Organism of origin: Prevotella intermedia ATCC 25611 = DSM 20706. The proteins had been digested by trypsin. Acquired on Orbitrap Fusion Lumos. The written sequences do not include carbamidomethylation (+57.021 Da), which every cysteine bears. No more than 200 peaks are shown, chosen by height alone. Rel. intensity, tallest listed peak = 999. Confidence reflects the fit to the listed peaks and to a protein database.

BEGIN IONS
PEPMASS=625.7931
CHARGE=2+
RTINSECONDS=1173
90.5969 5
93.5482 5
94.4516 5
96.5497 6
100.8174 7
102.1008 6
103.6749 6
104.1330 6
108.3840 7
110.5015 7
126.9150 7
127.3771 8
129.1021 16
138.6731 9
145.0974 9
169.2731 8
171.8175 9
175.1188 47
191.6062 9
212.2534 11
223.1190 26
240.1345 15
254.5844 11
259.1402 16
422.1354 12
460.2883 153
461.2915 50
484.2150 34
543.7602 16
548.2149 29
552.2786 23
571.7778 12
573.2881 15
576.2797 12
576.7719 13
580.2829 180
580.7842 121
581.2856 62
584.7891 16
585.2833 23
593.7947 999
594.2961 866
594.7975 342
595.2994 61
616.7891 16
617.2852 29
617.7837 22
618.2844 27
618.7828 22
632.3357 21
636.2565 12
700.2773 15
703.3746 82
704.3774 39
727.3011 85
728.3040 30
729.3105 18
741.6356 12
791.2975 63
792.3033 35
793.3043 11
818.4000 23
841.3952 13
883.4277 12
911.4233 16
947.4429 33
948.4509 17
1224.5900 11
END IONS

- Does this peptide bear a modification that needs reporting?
  Modified: yes (oxidation on M1).

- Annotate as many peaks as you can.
  y_1 +R	175.1188
y_4 +LAT	460.2883
y_6 +GD	632.3357
y_7 +A	703.3746
y_8 +D	818.4000
y_9 +E	947.4429
y_10++ +R	552.2786
b_4	548.2149
b_7 +AGD	791.2975
y_2-NH3	259.1402
y_10-NH3++	543.7602
b_4-CH4SO	484.2150
b_7-CH4SO	727.3011
b_9-CH4SO	911.4233
parent-CH4SO++	593.7947
parent-H2O++	616.7891
parent-NH3++	617.2852
y_4 13C	461.2915
parent-CH4SO++ 13C	594.2961
parent-CH4SO++ 13C2	594.7975
parent-CH4SO++ 13C3	595.2994
parent-NH3++ 13C	617.7837
parent-NH3++ 13C2	618.2844
parent-NH3++ 13C3	618.7828
y_7 13C	704.3774
b_7-CH4SO 13C	728.3040
b_7-CH4SO 13C2	729.3105
b_7 13C	792.3033
b_7 13C2	793.3043
y_9 13C	948.4509

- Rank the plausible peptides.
  M[Oxidation]REDAGDLATR, 0.99

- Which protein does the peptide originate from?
  Acid phosphatase (PhoC, O87188), residues 122 to 132; it is shared, with other genes numbering 8.

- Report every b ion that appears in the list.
  b4 and b7.

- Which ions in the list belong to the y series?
  y1, y4, y6, y7, y8, y9 and y10.

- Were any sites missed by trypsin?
  Yes; the enzyme missed 1, after R2.